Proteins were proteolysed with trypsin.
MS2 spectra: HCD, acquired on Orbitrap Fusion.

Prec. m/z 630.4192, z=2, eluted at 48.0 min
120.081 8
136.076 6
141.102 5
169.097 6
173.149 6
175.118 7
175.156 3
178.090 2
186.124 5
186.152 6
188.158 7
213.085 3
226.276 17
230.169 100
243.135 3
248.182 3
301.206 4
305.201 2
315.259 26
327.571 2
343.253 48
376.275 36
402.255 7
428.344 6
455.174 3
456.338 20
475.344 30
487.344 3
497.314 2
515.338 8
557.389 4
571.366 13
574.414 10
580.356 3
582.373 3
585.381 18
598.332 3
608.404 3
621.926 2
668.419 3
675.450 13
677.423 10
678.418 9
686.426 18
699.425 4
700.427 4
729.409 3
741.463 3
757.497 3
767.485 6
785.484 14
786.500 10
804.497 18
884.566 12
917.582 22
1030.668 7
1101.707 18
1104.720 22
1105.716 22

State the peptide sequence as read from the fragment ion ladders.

The precursor sits at m/z 630.4192 with charge 2+, so the neutral mass is 1258.824 Da.

The y series goes from the C-terminus, and its starting value is water plus a proton (19.018):
y1 376.275: +357.257 = K(+229.16)
y2 475.344: +99.069 = V
y3 574.414: +99.070 = V
y4 675.450: +101.036 = T
y5 804.497: +129.047 = E
y6 917.582: +113.085 = L/I
Gap between the last y ion and the whole peptide (MH+): 342.25 = L/I with the terminal +229.16

The b ions, taken from the N-terminus, build up from a proton (1.007):
b1 343.253: +342.246 = L/I with the terminal +229.16
b2 456.338: +113.085 = L/I
b3 585.381: +129.043 = E
b4 686.426: +101.045 = T
b5 785.484: +99.058 = V
b6 884.566: +99.082 = V
Gap between the last b ion and the whole peptide (MH+, less water): 357.25 = K(+229.16)

This spectrum was matched to [TMT6plex]-LIETVVK[TMT6plex], which has a computed mass of 1258.827 Da. These steps cannot tell L from I.

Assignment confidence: high, 99%
Peak annotations: 230.17 [whole tag], 243.14 [IE internal], 315.26 [a1+], 343.25 [b1+], 376.28 [y1+], 428.34 [a2+], 456.34 [b2+], 475.34 [y2+], 557.39 [a3+], 574.41 [y3+], 585.38 [b3+], 668.42 [b4-H2O+], 675.45 [y4+], 686.43 [b4+], 757.50 [a5+], 767.49 [b5-H2O+], 785.48 [b5+], 786.50 [y5-H2O+], 804.50 [y5+], 884.57 [b6+], 917.58 [y6+]